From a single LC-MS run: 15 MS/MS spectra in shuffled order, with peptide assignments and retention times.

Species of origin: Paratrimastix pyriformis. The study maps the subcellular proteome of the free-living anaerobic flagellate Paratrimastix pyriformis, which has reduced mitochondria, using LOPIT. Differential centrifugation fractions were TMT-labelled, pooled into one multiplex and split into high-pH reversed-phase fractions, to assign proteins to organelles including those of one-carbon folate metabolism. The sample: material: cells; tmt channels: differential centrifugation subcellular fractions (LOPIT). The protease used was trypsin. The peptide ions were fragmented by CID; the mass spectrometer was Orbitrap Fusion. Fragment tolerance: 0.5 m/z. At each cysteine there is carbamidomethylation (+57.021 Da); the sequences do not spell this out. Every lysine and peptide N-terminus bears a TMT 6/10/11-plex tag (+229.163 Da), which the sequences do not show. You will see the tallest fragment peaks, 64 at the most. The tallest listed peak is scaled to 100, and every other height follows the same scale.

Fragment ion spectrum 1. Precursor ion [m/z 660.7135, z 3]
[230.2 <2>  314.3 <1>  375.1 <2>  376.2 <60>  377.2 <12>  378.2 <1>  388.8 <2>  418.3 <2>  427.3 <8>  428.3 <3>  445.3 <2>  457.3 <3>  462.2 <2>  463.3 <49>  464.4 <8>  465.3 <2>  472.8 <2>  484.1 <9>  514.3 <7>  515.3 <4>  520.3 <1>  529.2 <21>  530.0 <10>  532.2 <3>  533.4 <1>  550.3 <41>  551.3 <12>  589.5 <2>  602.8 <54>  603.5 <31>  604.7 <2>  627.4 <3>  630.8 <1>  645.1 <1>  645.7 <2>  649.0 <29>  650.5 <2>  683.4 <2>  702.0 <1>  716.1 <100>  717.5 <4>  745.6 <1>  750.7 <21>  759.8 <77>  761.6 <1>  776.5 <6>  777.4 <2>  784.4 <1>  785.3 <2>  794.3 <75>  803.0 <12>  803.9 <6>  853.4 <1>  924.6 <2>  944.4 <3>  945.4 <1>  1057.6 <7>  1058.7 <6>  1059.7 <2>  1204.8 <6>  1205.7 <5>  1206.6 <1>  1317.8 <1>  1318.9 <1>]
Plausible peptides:
1) LNPETCLFIISSK [99%]
Labelled peaks: 376.2 = y1, 377.2 = y1 iso1, 388.8 = y5^2, 457.3 = b2, 462.2 = y6^2, 463.3 = y2, 464.4 = y2 iso1, 472.8 = b6^2, 529.2 = b7^2, 532.2 = y3-H2O, 533.4 = y3-H2O iso1, 550.3 = y3, 551.3 = y3 iso1, 602.8 = b8^2, 650.5 = b9-H2O^2, 716.1 = b10^2, 750.7 = b11-H2O^2, 759.8 = b11^2, 776.5 = y5, 777.4 = y5 iso1, 803.0 = b12^2, 944.4 = b6, 945.4 = b6 iso1, 1057.6 = b7, 1204.8 = b8, 1205.7 = b8 iso1
Eluted at 135.2 min

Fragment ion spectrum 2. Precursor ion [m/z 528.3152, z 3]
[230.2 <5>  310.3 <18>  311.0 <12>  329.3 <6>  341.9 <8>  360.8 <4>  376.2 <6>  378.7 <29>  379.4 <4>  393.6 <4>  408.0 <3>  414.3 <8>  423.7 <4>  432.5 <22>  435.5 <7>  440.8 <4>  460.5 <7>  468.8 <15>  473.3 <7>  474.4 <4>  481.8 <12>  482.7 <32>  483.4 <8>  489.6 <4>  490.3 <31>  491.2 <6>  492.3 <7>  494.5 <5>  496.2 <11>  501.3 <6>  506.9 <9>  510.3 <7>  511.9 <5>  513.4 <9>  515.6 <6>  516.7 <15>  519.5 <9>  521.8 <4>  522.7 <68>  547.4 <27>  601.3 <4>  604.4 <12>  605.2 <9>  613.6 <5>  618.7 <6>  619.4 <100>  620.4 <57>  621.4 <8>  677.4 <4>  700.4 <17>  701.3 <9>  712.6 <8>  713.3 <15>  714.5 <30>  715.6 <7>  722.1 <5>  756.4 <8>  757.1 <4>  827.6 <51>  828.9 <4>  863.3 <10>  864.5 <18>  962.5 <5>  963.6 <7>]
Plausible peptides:
1) VLGTNLHENK [99%]
Labelled peaks: 310.3 = y3^2, 329.3 = b1, 376.2 = y1, 378.7 = y4^2, 414.3 = b6^2 or a2, 435.5 = y5^2, 473.3 = y2-NH3, 482.7 = b7^2, 490.3 = y2, 491.2 = y2 iso1, 492.3 = y6^2, 522.7 = precursor-H2O^3, 547.4 = b8^2, 604.4 = b9^2, 619.4 = y3, 714.5 = b5, 715.6 = b5 iso1, 756.4 = y4, 827.6 = b6
Eluted at 63.4 min

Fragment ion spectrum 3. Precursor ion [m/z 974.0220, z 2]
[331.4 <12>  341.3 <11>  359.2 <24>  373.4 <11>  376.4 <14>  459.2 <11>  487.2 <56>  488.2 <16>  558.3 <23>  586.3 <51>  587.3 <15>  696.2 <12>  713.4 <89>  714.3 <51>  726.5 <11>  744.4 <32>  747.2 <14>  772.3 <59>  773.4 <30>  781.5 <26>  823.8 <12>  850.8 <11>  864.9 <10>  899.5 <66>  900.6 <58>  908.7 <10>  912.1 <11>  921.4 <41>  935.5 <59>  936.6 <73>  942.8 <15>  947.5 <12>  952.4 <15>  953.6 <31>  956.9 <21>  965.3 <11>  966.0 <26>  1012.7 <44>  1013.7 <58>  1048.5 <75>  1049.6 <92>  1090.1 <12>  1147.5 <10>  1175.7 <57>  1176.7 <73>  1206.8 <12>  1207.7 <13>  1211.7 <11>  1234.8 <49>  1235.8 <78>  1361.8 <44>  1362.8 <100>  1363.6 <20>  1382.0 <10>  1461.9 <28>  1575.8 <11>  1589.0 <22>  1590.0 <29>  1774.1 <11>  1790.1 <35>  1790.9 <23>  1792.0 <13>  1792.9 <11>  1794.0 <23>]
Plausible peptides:
1) EQVWYLWPNEVVR [99%]
Labelled peaks: 359.2 = b1, 373.4 = y3, 459.2 = a2, 487.2 = b2, 488.2 = b2 iso1, 558.3 = a3, 586.3 = b3, 587.3 = b3 iso1, 713.4 = y6, 714.3 = y6 iso1, 744.4 = a4, 772.3 = b4, 773.4 = b4 iso1, 899.5 = y7, 935.5 = b5, 965.3 = precursor-H2O^2, 1012.7 = y8, 1048.5 = b6, 1175.7 = y9, 1234.8 = b7, 1361.8 = y10, 1589.0 = y12
Eluted at 138.9 min

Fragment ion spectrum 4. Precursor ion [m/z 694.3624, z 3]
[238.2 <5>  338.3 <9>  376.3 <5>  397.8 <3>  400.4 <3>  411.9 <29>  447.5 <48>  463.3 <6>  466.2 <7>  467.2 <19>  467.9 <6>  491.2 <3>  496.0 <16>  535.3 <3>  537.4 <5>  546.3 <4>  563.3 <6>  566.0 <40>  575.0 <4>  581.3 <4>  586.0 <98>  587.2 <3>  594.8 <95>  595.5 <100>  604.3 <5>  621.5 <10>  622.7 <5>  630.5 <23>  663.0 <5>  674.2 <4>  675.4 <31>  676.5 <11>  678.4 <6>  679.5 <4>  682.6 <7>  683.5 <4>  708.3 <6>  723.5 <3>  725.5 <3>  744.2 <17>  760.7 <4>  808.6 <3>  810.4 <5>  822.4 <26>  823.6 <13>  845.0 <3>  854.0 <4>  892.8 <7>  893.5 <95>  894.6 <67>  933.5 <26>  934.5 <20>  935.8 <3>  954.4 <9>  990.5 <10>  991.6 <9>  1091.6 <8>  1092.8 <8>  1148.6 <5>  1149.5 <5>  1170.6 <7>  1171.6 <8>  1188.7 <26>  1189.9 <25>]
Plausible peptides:
1) TCLAFAPTGPQLEQYR [99%]
Labelled peaks: 338.3 = y2, 411.9 = b5^2, 447.5 = b6^2, 463.3 = a2, 466.2 = y3, 467.2 = y7^2, 491.2 = b2, 496.0 = y8^2, 566.0 = b9-H2O^2, 575.0 = b9^2, 586.0 = y10-H2O^2, 594.8 = y10^2, 604.3 = b3, 621.5 = y11-H2O^2, 630.5 = y11^2, 675.4 = b4, 676.5 = b4 iso1, 678.4 = b11-H2O^2, 708.3 = y5, 744.2 = b12^2, 808.6 = b13^2, 822.4 = b5, 823.6 = b5 iso1, 893.5 = b6, 894.6 = b6 iso1, 933.5 = y7, 934.5 = y7 iso1, 954.4 = b15^2, 990.5 = y8 or b7, 1091.6 = y9 or b8, 1148.6 = b9, 1170.6 = y10-H2O, 1171.6 = y10-NH3, 1188.7 = y10, 1189.9 = y10 iso1
Eluted at 110.8 min

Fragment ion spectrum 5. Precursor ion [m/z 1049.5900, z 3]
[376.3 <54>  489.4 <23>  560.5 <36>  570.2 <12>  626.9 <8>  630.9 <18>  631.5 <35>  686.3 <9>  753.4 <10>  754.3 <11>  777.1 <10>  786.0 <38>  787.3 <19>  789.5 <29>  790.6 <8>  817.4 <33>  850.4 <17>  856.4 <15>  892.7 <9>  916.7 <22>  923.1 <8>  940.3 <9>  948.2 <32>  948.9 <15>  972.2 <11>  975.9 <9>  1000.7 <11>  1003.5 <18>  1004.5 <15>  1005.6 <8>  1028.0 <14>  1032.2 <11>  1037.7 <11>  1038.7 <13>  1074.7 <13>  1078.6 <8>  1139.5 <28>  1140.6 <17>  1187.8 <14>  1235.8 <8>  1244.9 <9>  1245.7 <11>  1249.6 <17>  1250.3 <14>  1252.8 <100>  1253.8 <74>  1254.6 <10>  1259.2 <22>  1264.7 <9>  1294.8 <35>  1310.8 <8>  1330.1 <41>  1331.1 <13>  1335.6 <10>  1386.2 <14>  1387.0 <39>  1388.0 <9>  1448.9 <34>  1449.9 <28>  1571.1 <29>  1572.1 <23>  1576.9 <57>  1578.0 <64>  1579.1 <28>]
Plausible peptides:
1) LLGLDDPADLPVGAPAGTGLADAWAAIK [99%]
Labelled peaks: 376.3 = y1, 489.4 = y2, 560.5 = y3, 631.5 = y4, 786.0 = y14^2, 817.4 = y5, 850.4 = y16^2, 856.4 = b6, 892.7 = b17-H2O^2, 948.2 = y18^2, 1003.5 = y7, 1004.5 = y7 iso1, 1074.7 = y8, 1139.5 = b9, 1140.6 = b9 iso1, 1187.8 = y9, 1244.9 = y10, 1252.8 = b10, 1253.8 = b10 iso1, 1330.1 = b26^2, 1386.2 = b27^2, 1448.9 = b12, 1449.9 = b12 iso1, 1571.1 = y14, 1572.1 = y14 iso1, 1576.9 = b14, 1578.0 = b14 iso1
Eluted at 178.5 min

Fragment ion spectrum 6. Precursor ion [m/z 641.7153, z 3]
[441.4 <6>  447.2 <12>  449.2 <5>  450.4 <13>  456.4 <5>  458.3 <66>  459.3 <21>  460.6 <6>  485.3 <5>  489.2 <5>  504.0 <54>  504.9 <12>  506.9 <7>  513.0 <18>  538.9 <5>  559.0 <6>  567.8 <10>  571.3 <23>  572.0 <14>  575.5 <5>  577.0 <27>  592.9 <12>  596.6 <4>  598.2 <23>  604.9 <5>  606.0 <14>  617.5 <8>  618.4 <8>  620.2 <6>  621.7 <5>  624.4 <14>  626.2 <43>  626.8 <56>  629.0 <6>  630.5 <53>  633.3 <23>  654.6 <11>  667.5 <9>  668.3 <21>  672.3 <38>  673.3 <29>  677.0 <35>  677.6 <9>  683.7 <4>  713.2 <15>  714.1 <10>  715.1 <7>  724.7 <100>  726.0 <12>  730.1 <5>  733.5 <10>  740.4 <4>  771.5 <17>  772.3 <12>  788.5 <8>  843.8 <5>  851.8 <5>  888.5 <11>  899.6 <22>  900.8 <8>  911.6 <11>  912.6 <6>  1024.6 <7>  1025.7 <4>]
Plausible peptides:
1) AAIIDPTLQVTLPWR [99%]
Labelled peaks: 450.4 = y7^2, 456.4 = b7^2, 458.3 = y3, 459.3 = y3 iso1, 485.3 = b3, 504.0 = b8-H2O^2, 506.9 = y8^2, 513.0 = b8^2, 571.3 = y4, 577.0 = b9^2, 598.2 = b4, 606.0 = y10^2, 626.8 = b10^2, 672.3 = y5, 677.0 = b11^2, 713.2 = b5, 724.7 = b12-H2O^2, 733.5 = b12^2, 771.5 = y6, 899.6 = y7, 911.6 = b7, 912.6 = b7 iso1, 1024.6 = b8, 1025.7 = b8 iso1
Eluted at 150.1 min

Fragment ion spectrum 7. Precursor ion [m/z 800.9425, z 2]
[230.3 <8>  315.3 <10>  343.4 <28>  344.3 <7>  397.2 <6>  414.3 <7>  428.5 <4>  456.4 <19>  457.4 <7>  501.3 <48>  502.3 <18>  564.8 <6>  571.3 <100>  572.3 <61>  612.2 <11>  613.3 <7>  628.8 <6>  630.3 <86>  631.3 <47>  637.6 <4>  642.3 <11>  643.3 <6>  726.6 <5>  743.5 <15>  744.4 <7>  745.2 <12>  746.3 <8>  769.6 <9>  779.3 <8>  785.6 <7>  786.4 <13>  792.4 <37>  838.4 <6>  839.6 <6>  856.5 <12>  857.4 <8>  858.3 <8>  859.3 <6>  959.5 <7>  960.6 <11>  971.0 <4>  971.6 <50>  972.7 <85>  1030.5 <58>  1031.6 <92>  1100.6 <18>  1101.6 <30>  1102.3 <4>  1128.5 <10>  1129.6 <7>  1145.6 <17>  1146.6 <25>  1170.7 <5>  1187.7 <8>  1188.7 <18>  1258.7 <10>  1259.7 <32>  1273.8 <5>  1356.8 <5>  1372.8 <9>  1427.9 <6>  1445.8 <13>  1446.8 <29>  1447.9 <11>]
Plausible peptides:
1) LIDATIDESPAAR [99%]
Labelled peaks: 315.3 = a1, 343.4 = b1, 397.2 = y4-NH3, 414.3 = y4, 456.4 = b2, 457.4 = b2 iso1, 501.3 = y5, 502.3 = y5 iso1, 571.3 = b3, 612.2 = y6-H2O, 630.3 = y6, 631.3 = y6 iso1, 642.3 = b4, 643.3 = b4 iso1, 743.5 = b5, 744.4 = b5 iso1, 838.4 = b6-H2O, 856.5 = b6, 857.4 = b6 iso1, 858.3 = y8, 959.5 = y9, 971.6 = b7, 1030.5 = y10, 1100.6 = b8, 1128.5 = y11-NH3, 1129.6 = y11-NH3 iso1, 1145.6 = y11, 1187.7 = b9, 1258.7 = y12
Eluted at 98.3 min

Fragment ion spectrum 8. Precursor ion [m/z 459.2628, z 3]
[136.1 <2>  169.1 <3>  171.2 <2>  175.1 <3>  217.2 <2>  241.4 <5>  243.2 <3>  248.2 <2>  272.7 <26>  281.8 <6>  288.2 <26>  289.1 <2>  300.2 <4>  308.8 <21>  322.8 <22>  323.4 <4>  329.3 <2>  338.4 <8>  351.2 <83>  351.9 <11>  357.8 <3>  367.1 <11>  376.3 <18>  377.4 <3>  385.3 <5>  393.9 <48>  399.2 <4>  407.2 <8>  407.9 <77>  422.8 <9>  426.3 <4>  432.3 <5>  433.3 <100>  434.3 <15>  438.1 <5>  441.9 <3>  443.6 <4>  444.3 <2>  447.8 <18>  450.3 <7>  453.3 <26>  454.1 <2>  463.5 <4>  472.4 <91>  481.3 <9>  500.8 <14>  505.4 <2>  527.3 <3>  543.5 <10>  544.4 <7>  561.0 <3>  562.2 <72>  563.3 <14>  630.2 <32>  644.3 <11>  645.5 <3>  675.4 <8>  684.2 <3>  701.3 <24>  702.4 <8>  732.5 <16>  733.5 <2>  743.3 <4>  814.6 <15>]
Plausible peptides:
1) HNYGLEGK [99%]
Labelled peaks: 136.1 = Y immonium, 322.8 = b3^2, 338.4 = y4^2, 351.2 = b4^2, 367.1 = b1 or y5^2, 376.3 = y1, 377.4 = y1 iso1, 407.9 = b5^2, 433.3 = y2, 434.3 = y2 iso1, 472.4 = b6^2, 481.3 = b2, 500.8 = b7^2, 505.4 = y7^2, 562.2 = y3, 563.3 = y3 iso1, 644.3 = b3, 645.5 = b3 iso1, 675.4 = y4, 701.3 = b4, 702.4 = b4 iso1, 732.5 = y5, 733.5 = y5 iso1, 814.6 = b5
Eluted at 49.8 min

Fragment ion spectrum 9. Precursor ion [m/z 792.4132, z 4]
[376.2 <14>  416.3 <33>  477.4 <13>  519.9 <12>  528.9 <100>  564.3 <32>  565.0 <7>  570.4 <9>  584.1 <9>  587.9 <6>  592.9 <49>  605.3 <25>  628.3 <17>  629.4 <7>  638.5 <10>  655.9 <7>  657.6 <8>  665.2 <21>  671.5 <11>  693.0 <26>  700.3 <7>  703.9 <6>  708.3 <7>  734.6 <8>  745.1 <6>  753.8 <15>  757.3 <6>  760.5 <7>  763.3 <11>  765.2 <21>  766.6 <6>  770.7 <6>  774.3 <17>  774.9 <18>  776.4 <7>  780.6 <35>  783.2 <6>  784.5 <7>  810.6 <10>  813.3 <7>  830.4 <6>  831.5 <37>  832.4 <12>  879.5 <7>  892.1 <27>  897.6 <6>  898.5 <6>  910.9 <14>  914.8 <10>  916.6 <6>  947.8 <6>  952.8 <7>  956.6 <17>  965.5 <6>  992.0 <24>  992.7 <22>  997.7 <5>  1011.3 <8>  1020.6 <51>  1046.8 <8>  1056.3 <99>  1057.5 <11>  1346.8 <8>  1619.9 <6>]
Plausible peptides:
1) NLLTLGGFETACLYEAGAPQPEGATK [90%]
Labelled peaks: 376.2 = y1, 416.3 = y6^2, 477.4 = y2, 528.9 = y8^2, 564.3 = y9^2, 570.4 = b3, 592.9 = y10^2, 605.3 = y4, 628.3 = y11^2, 638.5 = b10^2, 671.5 = b4, 693.0 = y12^2, 734.6 = y5, 753.8 = b12^2, 766.6 = b5-H2O, 774.3 = y13^2, 784.5 = b5, 810.6 = b13^2, 831.5 = y6, 832.4 = y6 iso1, 892.1 = b14^2, 910.9 = y15^2, 956.6 = b15^2, 992.0 = b16^2, 1020.6 = b17^2, 1056.3 = b18^2 or y8, 1346.8 = b11, 1619.9 = b13
Eluted at 146.4 min

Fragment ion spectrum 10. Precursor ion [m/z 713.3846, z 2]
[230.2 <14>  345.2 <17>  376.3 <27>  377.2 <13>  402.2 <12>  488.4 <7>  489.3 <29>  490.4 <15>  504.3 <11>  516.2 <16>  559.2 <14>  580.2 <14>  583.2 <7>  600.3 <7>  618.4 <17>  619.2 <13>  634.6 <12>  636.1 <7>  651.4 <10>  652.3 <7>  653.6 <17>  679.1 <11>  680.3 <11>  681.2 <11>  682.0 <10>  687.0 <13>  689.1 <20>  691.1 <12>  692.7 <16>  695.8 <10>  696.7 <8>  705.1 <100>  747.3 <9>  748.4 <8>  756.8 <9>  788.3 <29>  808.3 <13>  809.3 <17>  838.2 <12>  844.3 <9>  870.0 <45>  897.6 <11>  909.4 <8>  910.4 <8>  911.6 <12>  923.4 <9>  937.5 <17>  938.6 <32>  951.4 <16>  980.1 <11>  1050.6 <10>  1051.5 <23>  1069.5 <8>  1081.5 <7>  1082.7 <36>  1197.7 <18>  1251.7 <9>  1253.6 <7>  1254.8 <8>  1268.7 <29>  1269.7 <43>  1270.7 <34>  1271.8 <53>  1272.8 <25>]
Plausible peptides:
1) DGNYEEIK [99%]
Labelled peaks: 345.2 = b1, 376.3 = y1, 402.2 = b2, 488.4 = a3, 489.3 = y2, 516.2 = b3, 600.3 = y3-H2O, 618.4 = y3, 808.3 = b5, 909.4 = a6, 910.4 = y5, 937.5 = b6, 1050.6 = b7, 1081.5 = y7
Eluted at 68.2 min

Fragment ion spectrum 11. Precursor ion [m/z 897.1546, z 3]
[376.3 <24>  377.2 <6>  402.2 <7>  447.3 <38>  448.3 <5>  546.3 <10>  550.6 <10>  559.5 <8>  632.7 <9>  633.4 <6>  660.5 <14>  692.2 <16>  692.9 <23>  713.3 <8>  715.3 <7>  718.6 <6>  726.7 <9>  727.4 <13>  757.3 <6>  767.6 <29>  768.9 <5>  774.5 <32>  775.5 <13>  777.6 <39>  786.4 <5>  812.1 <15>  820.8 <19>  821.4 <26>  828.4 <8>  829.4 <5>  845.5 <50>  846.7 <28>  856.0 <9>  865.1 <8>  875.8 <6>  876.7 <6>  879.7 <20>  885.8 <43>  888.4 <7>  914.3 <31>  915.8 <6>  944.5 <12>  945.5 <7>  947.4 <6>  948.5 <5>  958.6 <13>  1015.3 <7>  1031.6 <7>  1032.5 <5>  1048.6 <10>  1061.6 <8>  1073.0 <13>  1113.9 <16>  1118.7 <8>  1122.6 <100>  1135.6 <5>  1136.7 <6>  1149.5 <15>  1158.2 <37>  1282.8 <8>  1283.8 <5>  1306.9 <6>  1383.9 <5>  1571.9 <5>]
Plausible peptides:
1) TAPTLSFTSFTSTSSVANNVAK [99%]
Labelled peaks: 376.3 = y1, 377.2 = y1 iso1, 402.2 = b2, 447.3 = y2, 448.3 = y2 iso1, 546.3 = y3, 660.5 = y4, 692.2 = b11^2, 774.5 = y5, 775.5 = y5 iso1, 777.6 = b13-H2O^2 or y13^2, 786.4 = b13^2, 821.4 = y14^2, 828.4 = y6-NH3, 829.4 = y6-NH3 iso1, 845.5 = y6, 846.7 = y6 iso1, 914.3 = b16-H2O^2, 944.5 = y7, 947.4 = b7, 958.6 = b17^2, 1031.6 = y8, 1032.5 = y8 iso1, 1048.6 = b8, 1073.0 = b19^2, 1118.7 = y9, 1122.6 = b20^2, 1135.6 = b9, 1282.8 = b10, 1283.8 = b10 iso1, 1571.9 = b13
Eluted at 124.5 min

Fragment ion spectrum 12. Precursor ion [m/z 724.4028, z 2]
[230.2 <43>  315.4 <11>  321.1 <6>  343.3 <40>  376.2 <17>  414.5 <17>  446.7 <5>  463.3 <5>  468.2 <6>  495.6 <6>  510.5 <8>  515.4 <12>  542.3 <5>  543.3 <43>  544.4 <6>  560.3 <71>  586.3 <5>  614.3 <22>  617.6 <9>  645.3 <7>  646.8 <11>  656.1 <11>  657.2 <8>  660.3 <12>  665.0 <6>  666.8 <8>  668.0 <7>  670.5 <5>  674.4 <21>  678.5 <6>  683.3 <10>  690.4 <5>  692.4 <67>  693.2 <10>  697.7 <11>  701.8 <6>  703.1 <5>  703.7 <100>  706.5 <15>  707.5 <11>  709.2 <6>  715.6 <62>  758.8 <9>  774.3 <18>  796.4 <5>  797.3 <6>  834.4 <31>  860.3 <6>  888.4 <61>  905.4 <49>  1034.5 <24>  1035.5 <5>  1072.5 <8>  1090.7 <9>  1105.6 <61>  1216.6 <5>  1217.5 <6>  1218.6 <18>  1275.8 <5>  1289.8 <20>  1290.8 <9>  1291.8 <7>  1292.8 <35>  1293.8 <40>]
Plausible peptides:
1) IAEACNPSK [99%]
Labelled peaks: 315.4 = a1, 343.3 = b1, 376.2 = y1, 463.3 = y2, 515.4 = a3, 542.3 = y3-H2O, 543.3 = b3, 544.4 = b3 iso1, 560.3 = y3, 586.3 = a4, 614.3 = b4, 674.4 = y4, 715.6 = precursor-H2O^2, 774.3 = b5, 834.4 = y5, 888.4 = b6, 905.4 = y6, 1034.5 = y7, 1035.5 = y7 iso1, 1072.5 = b8, 1105.6 = y8
Eluted at 61.4 min

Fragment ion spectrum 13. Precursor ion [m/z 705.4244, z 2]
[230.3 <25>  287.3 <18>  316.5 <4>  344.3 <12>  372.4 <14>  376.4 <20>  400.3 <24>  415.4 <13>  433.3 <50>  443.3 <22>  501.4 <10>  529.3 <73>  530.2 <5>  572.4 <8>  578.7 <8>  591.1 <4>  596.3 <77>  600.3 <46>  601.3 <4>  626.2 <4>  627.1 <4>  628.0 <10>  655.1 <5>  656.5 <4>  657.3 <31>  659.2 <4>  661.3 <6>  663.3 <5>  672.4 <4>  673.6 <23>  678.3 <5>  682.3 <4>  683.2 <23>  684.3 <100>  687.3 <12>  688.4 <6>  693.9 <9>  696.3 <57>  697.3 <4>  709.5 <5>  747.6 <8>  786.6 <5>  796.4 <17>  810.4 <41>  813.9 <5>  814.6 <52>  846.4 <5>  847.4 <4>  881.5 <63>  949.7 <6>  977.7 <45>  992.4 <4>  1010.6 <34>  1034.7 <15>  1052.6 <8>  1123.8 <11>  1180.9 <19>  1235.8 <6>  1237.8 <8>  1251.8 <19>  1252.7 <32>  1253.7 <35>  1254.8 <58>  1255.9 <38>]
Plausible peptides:
1) GLEATLYGK [99%]
Labelled peaks: 287.3 = b1, 372.4 = a2, 376.4 = y1, 400.3 = b2, 415.4 = y2-H2O, 433.3 = y2, 501.4 = a3, 529.3 = b3, 530.2 = b3 iso1, 572.4 = a4, 596.3 = y3, 600.3 = b4, 601.3 = b4 iso1, 683.2 = b5-H2O, 696.3 = precursor-H2O^2, 709.5 = y4, 786.6 = a6, 796.4 = b6-H2O, 810.4 = y5, 814.6 = b6, 881.5 = y6, 977.7 = b7, 1010.6 = y7, 1034.7 = b8, 1123.8 = y8
Eluted at 94.7 min

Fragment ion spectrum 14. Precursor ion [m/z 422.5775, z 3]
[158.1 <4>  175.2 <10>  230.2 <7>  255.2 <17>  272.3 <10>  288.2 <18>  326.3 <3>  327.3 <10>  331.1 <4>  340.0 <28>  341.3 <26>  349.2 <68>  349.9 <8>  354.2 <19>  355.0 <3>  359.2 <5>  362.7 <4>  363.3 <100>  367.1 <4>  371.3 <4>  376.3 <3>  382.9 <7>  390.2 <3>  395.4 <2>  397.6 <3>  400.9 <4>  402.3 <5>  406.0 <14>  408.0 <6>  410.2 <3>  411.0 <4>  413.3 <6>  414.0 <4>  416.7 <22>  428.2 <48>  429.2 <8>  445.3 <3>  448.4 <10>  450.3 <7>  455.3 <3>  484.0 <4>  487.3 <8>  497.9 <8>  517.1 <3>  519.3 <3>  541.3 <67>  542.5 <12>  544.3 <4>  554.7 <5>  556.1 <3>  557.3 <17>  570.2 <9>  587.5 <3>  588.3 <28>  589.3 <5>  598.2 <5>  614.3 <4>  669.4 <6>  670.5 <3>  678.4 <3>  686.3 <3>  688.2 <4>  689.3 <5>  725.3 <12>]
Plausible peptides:
1) EQTHLGVPR [99%]
Labelled peaks: 175.2 = y1, 255.2 = y2-NH3, 272.3 = y2, 340.0 = y6^2, 354.2 = y3-NH3 or b4-H2O^2, 359.2 = b1, 363.3 = b4^2, 371.3 = y3, 390.2 = y7^2, 416.7 = precursor-H2O^3, 428.2 = y4, 429.2 = y4 iso1, 448.4 = b6^2, 487.3 = b2, 497.9 = b7^2, 541.3 = y5, 542.5 = y5 iso1, 570.2 = b3-H2O, 588.3 = b3, 589.3 = b3 iso1, 678.4 = y6, 725.3 = b4
Eluted at 45.1 min

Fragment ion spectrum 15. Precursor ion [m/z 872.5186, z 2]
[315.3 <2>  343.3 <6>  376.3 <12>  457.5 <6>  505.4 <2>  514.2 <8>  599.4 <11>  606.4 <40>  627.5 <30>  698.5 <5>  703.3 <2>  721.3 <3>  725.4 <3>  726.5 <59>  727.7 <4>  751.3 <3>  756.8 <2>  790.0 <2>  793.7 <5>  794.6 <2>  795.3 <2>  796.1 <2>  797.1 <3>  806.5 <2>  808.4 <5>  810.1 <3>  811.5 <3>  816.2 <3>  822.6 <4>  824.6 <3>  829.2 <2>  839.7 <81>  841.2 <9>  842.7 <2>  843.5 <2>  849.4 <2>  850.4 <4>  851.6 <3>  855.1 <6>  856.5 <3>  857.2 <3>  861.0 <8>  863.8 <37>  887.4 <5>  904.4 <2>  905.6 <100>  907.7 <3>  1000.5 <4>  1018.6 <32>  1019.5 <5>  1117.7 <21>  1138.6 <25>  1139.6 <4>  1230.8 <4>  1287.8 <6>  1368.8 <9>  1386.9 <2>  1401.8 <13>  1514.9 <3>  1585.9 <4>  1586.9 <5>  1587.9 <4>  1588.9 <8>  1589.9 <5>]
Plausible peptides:
1) LNGLVIPSDTEK [99%]
Labelled peaks: 315.3 = a1, 343.3 = b1, 376.3 = y1, 457.5 = b2, 505.4 = y2, 514.2 = b3, 599.4 = a4, 606.4 = y3, 627.5 = b4, 698.5 = a5, 703.3 = y4-H2O, 721.3 = y4, 726.5 = b5, 808.4 = y5, 822.6 = b6-NH3, 839.7 = b6, 863.8 = precursor-H2O^2, 905.6 = y6, 1018.6 = y7, 1019.5 = y7 iso1, 1117.7 = y8, 1138.6 = b9, 1139.6 = b9 iso1, 1230.8 = y9, 1287.8 = y10, 1368.8 = b11, 1401.8 = y11
Eluted at 111.0 min